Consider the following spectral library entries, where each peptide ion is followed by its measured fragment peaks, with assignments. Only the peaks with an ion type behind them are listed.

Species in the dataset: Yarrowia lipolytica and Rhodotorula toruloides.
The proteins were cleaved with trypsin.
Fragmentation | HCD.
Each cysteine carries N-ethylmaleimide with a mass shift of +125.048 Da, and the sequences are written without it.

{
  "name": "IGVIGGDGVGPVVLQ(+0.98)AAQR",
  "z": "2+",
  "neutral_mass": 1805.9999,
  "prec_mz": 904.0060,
  "mz": [171.11, 175.12, 270.18, 303.18, 327.20, 343.16, 355.27, 374.21, 383.26, 445.25, 574.30, 612.34, 651.35, 669.36, 687.38, 712.88, 740.43, 750.41, 768.43, 769.42, 786.45, 825.44, 895.00, 982.57, 1039.59, 1120.64, 1138.66, 1195.68, 1310.71, 1367.73, 1406.75, 1424.75, 1537.84],
  "rel": [8, 3, 25, 2, 5, 4, 8, 4, 4, 7, 6, 7, 4, 4, 13, 3, 6, 3, 11, 15, 7, 3, 8, 34, 100, 4, 12, 26, 10, 21, 3, 51, 8],
  "ann": ["b2", "y1", "b3", "y2", "int GVIG", "int IGGD", "a4", "y3", "b4", "y4", "y5", "b7", "b8-H2O", "b8", "y6", "y15++", "a9", "b9-H2O", "b9", "y16++", "y7", "b10", "precursor-H2O++", "y9", "y10", "b13", "y11", "y12", "y13", "y14", "y15-H2O", "y15", "y16"]
}
Match confidence: 99%

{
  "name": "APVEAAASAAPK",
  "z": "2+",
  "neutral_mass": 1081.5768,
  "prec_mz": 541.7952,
  "mz": [129.10, 141.10, 147.11, 169.10, 169.13, 197.13, 201.09, 201.12, 226.15, 229.12, 240.17, 244.16, 250.15, 268.16, 300.15, 315.20, 326.17, 369.21, 379.20, 386.24, 397.21, 440.25, 468.25, 473.27, 497.27, 506.28, 539.28, 544.31, 610.32, 615.35, 679.35, 686.38, 697.35, 750.37, 768.38, 797.41, 815.42, 839.43, 896.49, 914.49, 1011.54],
  "rel": [4, 31, 4, 40, 20, 16, 1, 4, 3, 7, 2, 36, 3, 19, 1, 8, 12, 3, 3, 3, 29, 3, 14, 9, 5, 92, 7, 16, 4, 36, 2, 58, 2, 5, 4, 5, 100, 3, 2, 65, 4],
  "ann": ["y1-H2O", "a2", "y1", "b2", "int PV-CO", "int PV", "int EA", "int VE-CO", "y2-H2O", "int VE", "a3", "y2", "b3-H2O", "b3", "int VEA", "y3", "int PVE", "y4-NH3", "b4-H2O", "y4", "b4", "a5", "b5", "y5", "y11-H2O++", "y11++", "b6", "y6", "b7", "y7", "b8-H2O", "y8", "b8", "b9-H2O", "b9", "y9-H2O", "y9", "b10", "y10-H2O", "y10", "y11"]
}
Match confidence: 99%